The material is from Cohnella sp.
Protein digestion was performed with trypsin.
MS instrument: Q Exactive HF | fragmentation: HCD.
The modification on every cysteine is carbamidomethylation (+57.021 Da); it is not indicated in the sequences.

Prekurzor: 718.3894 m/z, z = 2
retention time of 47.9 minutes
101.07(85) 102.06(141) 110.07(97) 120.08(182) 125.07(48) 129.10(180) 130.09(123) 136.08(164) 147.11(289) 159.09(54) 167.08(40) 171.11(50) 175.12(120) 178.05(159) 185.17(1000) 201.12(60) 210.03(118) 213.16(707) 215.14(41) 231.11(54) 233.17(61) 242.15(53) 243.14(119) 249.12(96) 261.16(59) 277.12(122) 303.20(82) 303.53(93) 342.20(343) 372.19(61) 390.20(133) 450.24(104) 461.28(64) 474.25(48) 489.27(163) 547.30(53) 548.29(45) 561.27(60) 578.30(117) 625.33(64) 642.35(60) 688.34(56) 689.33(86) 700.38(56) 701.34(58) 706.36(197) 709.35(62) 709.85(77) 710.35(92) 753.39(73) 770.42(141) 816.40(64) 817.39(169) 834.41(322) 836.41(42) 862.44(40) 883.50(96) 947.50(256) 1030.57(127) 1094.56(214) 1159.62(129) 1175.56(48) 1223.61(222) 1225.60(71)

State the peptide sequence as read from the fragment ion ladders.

The precursor's neutral mass is 1434.764 Da, given m/z 718.3894 and charge 2+.

y ions: C-terminus first, starting mass water plus a proton (19.018):
y1 147.11: +128.09 = K
y(n) 303.20: +156.09 = a mass that would fit R, or G + V
y(n) 450.24: +147.04 = M(+15.99)
y(n) 578.30: +128.06 = Q
y(n) 706.36: +128.06 = Q
y(n) 834.41: +128.05 = Q
y(n) 947.50: +113.09 = L/I
y(n) 1094.56: +147.06 = F
y(n) 1223.61: +129.05 = E
Step from the final y ion to the whole peptide (MH+): 212.16 = a mass that would fit L/I + V

b-ion ladder, read starting at the N-terminus, from a single proton (1.007):
b2 213.16: +212.15 = a mass that would fit L/I + V
b3 342.20: +129.04 = E
b4 489.27: +147.07 = F

Result: (212.15 Da)EFLQQQM(+15.99)(156.09 Da)K, incomplete where a mass is shown. I and L are not distinguished.

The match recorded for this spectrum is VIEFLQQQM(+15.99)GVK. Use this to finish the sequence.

212.15 Da is VI, whose residues add up to 212.152.
156.09 Da is GV, whose residues add up to 156.090.
The peptide's calculated mass is 1434.754 Da.

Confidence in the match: 99%
Peak labels:
101.07  imm Q
102.06  imm E
120.08  imm F
129.10  y1-H2O+
130.09  y1-NH3+
147.11  y1+
185.17  a2+
213.16  b2+
215.14  IE-CO internal
233.17  FL-CO internal
242.15  LQ internal
243.14  IE internal
249.12  EF-CO internal
261.16  FL internal
277.12  EF internal
303.20  y3+
342.20  b3+
372.19  IEF-H2O internal
390.20  IEF internal
450.24  y4+
461.28  a4+
474.25  y8++
489.27  b4+
561.27  y5-NH3+
578.30  y5+
689.33  y6-NH3+
706.36  y6+
770.42  y7-CH4SO+
817.39  y7-NH3+
834.41  y7+
883.50  y8-CH4SO+
947.50  y8+
1030.57  y9-CH4SO+
1094.56  y9+
1159.62  y10-CH4SO+
1223.61  y10+